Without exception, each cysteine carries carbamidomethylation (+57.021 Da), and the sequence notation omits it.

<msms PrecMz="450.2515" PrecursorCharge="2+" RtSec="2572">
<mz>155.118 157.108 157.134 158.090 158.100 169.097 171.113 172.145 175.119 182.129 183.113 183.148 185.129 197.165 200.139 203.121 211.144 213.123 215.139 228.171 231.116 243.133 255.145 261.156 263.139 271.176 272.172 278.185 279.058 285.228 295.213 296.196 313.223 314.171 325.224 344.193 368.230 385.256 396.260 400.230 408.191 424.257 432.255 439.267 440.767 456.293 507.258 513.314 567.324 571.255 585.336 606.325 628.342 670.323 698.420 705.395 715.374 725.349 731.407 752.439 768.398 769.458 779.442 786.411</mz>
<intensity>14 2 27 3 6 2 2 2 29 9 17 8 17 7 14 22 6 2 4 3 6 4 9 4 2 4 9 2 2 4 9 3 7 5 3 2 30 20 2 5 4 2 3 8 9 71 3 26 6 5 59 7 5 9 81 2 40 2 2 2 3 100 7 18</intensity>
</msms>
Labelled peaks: 175.119 = y1, 272.172 = y2, 400.230 = y3, 513.314 = y4, 715.374 = y6, 786.411 = y7, 185.129 = b2, 157.108 = y1-H2O, 158.090 = y1-NH3, 255.145 = y2-NH3, 768.398 = y7-H2O, 157.134 = a2
Assignment: LASDIQPR (prob. 0.99)
Chemical formula: C38H66N12O13 | Calculated monoisotopic mass: 898.4872 Da | Cleavages seen: 6 of 7 | Source protein: PAN domain protein (SPO0133, Q5LWT4) | Position in protein: 247-254 | Measured neutral mass: 898.488 Da
Further peaks fit a co-eluting peptide: KAIEAPLR, charge 2, m/z 449.28; its peaks: 200.139 = b2, 313.223 = b3, 385.256 = y3, 456.293 = y4, 585.336 = y5, 698.420 = y6, 769.458 = y7

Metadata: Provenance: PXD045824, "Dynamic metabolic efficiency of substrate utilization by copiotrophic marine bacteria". Organisms in this study: Alteromonas macleodii and Ruegeria pomeroyi DSS-3. The sample: strain: DSS-3; material: cells; medium: acetate. Protein cleavage by trypsin. Tandem mass spectra were obtained on Orbitrap Fusion.